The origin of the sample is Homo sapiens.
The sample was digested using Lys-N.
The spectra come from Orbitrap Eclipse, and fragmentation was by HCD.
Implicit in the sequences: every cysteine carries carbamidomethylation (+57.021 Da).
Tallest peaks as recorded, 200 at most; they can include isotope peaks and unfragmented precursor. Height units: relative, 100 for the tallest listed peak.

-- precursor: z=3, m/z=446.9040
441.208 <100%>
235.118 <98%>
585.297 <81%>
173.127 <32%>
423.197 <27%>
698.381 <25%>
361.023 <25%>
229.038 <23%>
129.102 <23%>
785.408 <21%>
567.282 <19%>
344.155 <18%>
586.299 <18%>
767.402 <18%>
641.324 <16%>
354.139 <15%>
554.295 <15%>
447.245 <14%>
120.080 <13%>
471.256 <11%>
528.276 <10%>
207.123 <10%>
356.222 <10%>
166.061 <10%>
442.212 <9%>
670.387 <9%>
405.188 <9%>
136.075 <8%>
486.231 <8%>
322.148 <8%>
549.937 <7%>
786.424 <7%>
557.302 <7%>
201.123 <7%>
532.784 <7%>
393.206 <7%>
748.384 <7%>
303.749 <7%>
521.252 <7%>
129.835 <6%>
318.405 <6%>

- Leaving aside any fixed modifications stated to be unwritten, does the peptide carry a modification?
  None to report.

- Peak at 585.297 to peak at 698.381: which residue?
  The difference is 113.084, which corresponds to leucine or isoleucine (L/I), residue mass 113.084.

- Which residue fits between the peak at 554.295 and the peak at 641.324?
  The observed gap, 87.029, agrees with the residue mass of serine (S), 87.032.

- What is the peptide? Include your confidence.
    KGAVDGGLSIPHST (confident)

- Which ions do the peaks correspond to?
  344.155 (y3+) | 441.208 (y4+) | 554.295 (y5+) | 641.324 (y6+) | 471.256 (b5+) | 528.276 (b6+) | 585.297 (b7+) | 698.381 (b8+) | 785.408 (b9+) | 393.206 (b9++) | 423.197 (y4-H2O+) | 120.080 (b3-H2O++) | 567.282 (b7-H2O+) | 767.402 (b9-H2O+) | 557.302 (a7+) | 670.387 (a8+) | 173.127 (int. LS-CO) | 201.123 (int. LS) | 207.123 (int. PH-CO) | 235.118 (int. PH) | 322.148 (int. PHS) | 442.212 (y4+ 13C) | 586.299 (b7+ 13C)

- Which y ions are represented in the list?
  y3, y4, y5 and y6.

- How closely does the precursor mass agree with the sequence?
  Referenced to the computed m/z of 446.9053, the error is -2.8 ppm.

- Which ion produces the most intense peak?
  The signal at m/z 441.208 corresponds to y4+, namely the last 4 residues (PHST), charge 1+.

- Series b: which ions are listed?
  b5, b6, b7, b8 and b9.